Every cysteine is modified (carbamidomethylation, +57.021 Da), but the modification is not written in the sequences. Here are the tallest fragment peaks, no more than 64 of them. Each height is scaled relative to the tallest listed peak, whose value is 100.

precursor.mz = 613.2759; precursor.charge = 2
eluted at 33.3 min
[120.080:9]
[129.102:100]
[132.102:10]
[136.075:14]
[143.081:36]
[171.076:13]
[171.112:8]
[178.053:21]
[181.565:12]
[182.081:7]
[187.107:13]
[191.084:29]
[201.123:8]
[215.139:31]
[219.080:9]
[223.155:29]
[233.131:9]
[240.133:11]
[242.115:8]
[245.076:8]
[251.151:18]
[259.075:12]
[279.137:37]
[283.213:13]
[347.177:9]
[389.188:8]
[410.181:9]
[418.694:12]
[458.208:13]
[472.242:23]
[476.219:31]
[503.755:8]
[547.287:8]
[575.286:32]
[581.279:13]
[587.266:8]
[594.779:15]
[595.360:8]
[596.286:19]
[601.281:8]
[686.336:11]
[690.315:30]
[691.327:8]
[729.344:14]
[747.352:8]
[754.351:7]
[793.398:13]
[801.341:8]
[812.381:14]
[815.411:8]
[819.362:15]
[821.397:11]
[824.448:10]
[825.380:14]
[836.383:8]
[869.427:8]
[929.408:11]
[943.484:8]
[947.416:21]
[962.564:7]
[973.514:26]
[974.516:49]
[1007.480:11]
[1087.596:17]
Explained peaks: y2 279.137, b5 575.286, y2-CH4SO 215.139, b4 476.219, b6 690.315, a2 191.084, y4-CH4SO 472.242, b8 947.416, b7 819.362, b4-H2O 458.208, precursor-CH4SO++ 581.279, y6-CH4SO 686.336, b8-H2O 929.408, y8 1007.480, y1 132.102, b2 219.080, b7++ 410.181, b3 347.177, b7-H2O 801.341, y5-CH4SO 587.266, y3-H2O 389.188
Putative peptide: SMKEVDEQM(ox)L (firm)
Formula: C49H84N12O20S2
Error: +0.5 ppm
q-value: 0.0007
Measured neutral mass: 1224.537 Da

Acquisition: Organism of origin: Homo sapiens. Protein cleavage by chymotrypsin. MS2 spectra: HCD, acquired on Orbitrap Eclipse.